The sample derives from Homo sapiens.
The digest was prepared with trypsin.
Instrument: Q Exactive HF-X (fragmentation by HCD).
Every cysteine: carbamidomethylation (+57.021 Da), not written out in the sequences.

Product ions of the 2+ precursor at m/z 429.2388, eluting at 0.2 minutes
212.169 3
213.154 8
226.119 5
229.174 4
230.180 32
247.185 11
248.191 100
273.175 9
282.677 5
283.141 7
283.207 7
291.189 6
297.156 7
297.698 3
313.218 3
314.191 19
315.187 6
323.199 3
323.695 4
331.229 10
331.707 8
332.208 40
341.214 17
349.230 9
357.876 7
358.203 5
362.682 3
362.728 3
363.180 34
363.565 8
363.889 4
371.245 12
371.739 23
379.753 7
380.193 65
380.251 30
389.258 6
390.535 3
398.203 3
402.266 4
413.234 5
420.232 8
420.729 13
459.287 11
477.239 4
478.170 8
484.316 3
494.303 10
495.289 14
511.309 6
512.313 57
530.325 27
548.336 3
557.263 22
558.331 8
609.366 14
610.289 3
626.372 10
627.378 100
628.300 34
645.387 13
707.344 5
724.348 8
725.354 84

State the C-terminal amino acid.
It is lysine (K).

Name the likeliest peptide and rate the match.
K[Label:2H(4)]PAGAT[Phospho]PK[Label:2H(4)]
Conf.: strong

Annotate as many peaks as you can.
* 248.191 = y2
* 557.263 = y5
* 628.300 = y6
* 725.354 = y7
* 363.180 = y7^2
* 230.180 = b2
* 610.289 = b6
* 707.344 = b7
* 331.229 = y3-H3PO4
* 402.266 = y4-H3PO4
* 459.287 = y5-H3PO4
* 530.325 = y6-H3PO4
* 627.378 = y7-H3PO4
* 314.191 = y7-H3PO4^2
* 212.169 = b2-H2O
* 213.154 = b2-NH3
* 283.207 = b3-H2O
* 341.214 = b4-NH3
* 512.313 = b6-H3PO4
* 609.366 = b7-H3PO4
* 380.251 = p-H3PO4^2
* 420.232 = p-H2O^2
* 420.729 = p-NH3^2
* 226.119 = internal PAG
* 297.156 = internal PAGA
* 478.170 = internal PAGAT[Phospho]

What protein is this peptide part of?
Histone H1.5 (H1-5, P16401), residues 133 to 140.

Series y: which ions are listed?
y2, y5, y6 and y7.